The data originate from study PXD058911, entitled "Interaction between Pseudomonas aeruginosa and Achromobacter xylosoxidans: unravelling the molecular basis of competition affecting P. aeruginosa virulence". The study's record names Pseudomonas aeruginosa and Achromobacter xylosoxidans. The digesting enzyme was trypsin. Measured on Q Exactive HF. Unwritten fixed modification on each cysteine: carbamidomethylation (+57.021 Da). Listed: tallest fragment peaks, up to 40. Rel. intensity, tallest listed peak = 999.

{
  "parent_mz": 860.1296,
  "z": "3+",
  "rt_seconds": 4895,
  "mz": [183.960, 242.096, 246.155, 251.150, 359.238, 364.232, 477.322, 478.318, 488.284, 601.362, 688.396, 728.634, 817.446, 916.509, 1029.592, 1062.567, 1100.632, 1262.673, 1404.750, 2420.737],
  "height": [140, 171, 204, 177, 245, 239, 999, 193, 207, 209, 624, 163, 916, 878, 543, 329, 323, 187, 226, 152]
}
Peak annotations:
246.155 y2
251.150 b2
359.238 y3
364.232 b3
477.322 b4
488.284 y4
601.362 y5
688.396 y6
817.446 y7
916.509 y8
1029.592 y9
1062.567 b10
1100.632 y10
1262.673 b12
Shortlist: {"HILIPTDGSQLSSEALVESLELAR": "99%"}
PTMs: none; Formula: C112H188N30O39; Calculated monoisotopic mass: 2577.3650 Da; Precursor mass error: +0.8 ppm; Bonds covered: 14 of 23; Taxon: Alcaligenes xylosoxydans; Neutral mass: 2577.367 Da; Residues the ladder does not order: H1-I2, P5-Q10, L11-S12, S13-E14, A23-R24